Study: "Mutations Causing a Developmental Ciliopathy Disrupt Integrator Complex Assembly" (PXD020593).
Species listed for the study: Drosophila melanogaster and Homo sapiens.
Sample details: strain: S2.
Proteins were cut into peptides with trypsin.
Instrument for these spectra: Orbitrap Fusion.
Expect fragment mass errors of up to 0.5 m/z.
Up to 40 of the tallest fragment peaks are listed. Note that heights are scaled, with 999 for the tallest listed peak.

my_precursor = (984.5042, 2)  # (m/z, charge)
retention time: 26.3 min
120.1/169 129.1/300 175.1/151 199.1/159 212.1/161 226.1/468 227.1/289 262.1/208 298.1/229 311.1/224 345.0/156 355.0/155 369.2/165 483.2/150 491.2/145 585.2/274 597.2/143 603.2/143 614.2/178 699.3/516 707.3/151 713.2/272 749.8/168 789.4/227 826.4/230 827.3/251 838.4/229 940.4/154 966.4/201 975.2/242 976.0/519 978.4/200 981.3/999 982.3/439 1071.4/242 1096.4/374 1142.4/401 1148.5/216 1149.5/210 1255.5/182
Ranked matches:
* KPAADMVIAMLQPNPESR: 99%
PTMs: none
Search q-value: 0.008
Source protein: Serine/threonine-protein kinase polo (polo, P52304)
Residues: 248-265
Taxon: Drosophila melanogaster
Residues whose order the peaks leave open: K1-P2, A3-D5, P13-P15
Interpreted peaks: 175.1 (y1), 262.1 (y2), 699.3 (y6), 827.3 (y7), 940.4 (y8), 1071.4 (y9), 1142.4 (y10), 1255.5 (y11), 226.1 (b2), 483.2 (b5), 614.2 (b6), 713.2 (b7), 826.4 (b8), 789.4 (b15^2+), 585.2 (y5-NH3), 597.2 (b6-NH3), 975.2 (precursor-H2O^2+)